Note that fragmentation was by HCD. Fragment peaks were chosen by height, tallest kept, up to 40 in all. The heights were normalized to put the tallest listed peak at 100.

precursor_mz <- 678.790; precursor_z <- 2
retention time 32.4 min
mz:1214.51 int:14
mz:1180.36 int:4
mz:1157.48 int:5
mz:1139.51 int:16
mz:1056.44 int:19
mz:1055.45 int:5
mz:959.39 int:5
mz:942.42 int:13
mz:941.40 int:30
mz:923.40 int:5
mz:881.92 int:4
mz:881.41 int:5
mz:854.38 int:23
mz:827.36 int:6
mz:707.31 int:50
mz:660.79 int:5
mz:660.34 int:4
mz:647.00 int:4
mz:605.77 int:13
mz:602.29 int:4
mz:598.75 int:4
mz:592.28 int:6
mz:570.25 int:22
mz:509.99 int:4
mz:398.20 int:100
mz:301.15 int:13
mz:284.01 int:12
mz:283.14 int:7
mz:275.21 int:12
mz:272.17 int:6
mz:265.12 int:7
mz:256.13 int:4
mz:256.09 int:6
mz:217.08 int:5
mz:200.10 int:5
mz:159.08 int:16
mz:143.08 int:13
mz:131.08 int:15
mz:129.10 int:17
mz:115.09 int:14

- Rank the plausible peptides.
  AAGTDSFN[+0.9840]GHPPQG
Probability: 0.90

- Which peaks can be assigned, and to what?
  398.20: y4; 592.28: y6 +GH; 707.31: y7 +N[+0.9840]; 854.38: y8 +F; 941.40: y9 +S; 1157.48: y11 +TD; 1214.51: y12 +G; 143.08: b2 +AA; 200.10: b3 +G; 301.15: b4 +T; 959.39: b10; 1056.44: b11 +P; 923.40: y9-H2O; 598.75: y12-H2O²⁺; 283.14: b4-H2O; 115.09: a2; 131.08: internal GT-CO; 159.08: internal GT; 217.08: internal TD

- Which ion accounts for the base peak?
  The annotation at m/z 398.20 is y4, which stands for the last 4 residues (PPQG), charge 1+.